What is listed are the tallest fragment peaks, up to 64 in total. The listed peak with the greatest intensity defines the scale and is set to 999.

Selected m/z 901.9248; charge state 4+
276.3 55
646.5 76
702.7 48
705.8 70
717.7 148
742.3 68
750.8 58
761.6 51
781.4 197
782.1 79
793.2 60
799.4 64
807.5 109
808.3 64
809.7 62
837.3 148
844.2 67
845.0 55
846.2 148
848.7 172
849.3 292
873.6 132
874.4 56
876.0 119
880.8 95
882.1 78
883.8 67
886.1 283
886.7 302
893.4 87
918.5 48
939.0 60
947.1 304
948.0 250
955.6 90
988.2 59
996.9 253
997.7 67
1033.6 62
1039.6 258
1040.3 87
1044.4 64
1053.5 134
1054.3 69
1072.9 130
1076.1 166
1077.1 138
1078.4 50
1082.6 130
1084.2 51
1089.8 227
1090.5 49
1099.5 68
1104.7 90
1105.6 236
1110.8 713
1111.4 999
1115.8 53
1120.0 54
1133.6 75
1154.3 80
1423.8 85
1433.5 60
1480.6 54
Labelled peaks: {"1110.8": "b29+++", "947.1": "y17++", "996.9": "y18++", "781.4": "y14++", "846.2": "y15++", "1053.5": "y19++", "807.5": "b13++", "646.5": "y5", "742.3": "b6", "1433.5": "y13", "276.3": "y2"}
Ranked matches:
* DVM[+15.9949]QN[+0.9840]HLLQMLC[+57.0215]LVAMEKPASTNSDDVRDEK: 30%
* DVM[+15.9949]Q[+0.9840]NHLLQMLC[+57.0215]LVAMEKPASTNSDDVRDEK: 25%
* DVM[+15.9949]QNHLLQMLC[+57.0215]LVAMEKPASTN[+0.9840]SDDVRDEK: 20%
* DVM[+15.9949]QNHLLQ[+0.9840]MLC[+57.0215]LVAMEKPASTNSDDVRDEK: 5%
The fragments leave the site open.
Measured neutral mass: 3603.670 Da

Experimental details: The biological source of the sample is Homo sapiens. Sample details: strain: HEK293T; material: Flag-immunopurified G6PD from cells; genotype: wild-type G6PD; extract: in-gel trypsin digest of G6PD band. Proteins were cut into peptides with trypsin. Acquired on LTQ Orbitrap with CID. Low-resolution MS/MS; allow 0.5 m/z on fragment masses.